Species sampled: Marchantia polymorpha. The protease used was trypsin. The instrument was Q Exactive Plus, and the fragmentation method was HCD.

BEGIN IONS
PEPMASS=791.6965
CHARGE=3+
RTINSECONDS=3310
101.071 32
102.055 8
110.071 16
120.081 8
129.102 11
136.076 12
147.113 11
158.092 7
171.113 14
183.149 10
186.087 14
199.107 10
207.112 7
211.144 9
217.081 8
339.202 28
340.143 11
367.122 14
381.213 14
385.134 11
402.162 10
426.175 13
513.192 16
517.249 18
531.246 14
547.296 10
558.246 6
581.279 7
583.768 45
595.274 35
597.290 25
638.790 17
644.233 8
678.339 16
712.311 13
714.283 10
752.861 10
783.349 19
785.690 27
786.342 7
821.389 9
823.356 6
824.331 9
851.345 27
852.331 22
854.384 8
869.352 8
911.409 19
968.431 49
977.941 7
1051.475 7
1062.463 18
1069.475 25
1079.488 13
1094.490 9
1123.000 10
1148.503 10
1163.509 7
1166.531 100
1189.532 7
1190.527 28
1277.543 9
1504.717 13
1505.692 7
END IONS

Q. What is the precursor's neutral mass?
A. 2372.068 Da, which is the difference m/z − 1.00728 multiplied by 3.

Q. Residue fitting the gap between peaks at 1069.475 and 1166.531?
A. Spacing 97.056 -> proline (P), residue mass 97.053.

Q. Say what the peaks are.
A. {"a(1)": 101.071, "imm E": 102.055, "imm H": 110.071, "imm F": 120.081, "y(1)-18": 129.102, "y(1)": 147.113, "a(2)": 158.092, "int. PT-28": 171.113, "int. PL-28": 183.149, "b(2)": 186.087, "int. PT": 199.107, "int. PL": 211.144, "int. SE": 217.081, "int. PLQ": 339.202, "int. MAH": 340.143, "y(3)": 381.213, "b(4)-17": 385.134, "b(4)": 402.162, "b(8)-18(2+)": 426.175, "b(5)-17": 513.192, "b(10)-18(2+)": 531.246, "y(12)(2+)": 583.768, "b(11)-18(2+)": 595.274, "y(5)": 597.290, "y(13)-18(2+)": 638.790, "b(6)-17": 644.233, "y(6)": 712.311, "b(7)-18": 714.283, "y(15)(2+)": 752.861, "y(7)": 783.349, "precursor-18(3+)": 785.690, "y(16)(2+)": 821.389, "b(8)-18": 851.345, "b(8)-17": 852.331, "y(8)": 854.384, "b(8)": 869.352, "y(9)": 911.409, "y(10)": 968.431, "y(19)-17(2+)": 977.941, "y(11)-18": 1051.475, "b(10)-17": 1062.463, "y(11)": 1069.475, "b(10)": 1079.488, "y(21)(2+)": 1094.490, "y(22)(2+)": 1123.000, "y(12)-18": 1148.503, "y(12)": 1166.531, "b(11)-18": 1189.532, "b(11)-17": 1190.527, "y(13)-17": 1277.543, "y(15)": 1504.717}

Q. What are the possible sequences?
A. QGSEQMAHPLQPTGGAADTDSFK
Match probability: 99%

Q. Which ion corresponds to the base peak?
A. m/z 1166.531 is due to y(12), that is, the last 12 residues (PTGGAADTDSFK), charge 1+.

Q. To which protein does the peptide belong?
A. 1-phosphatidylinositol-3-phosphate 5-kinase (AXG93_4324s1170, A0A176VZV8), residues 1577 to 1599.

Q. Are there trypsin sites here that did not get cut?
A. There are none.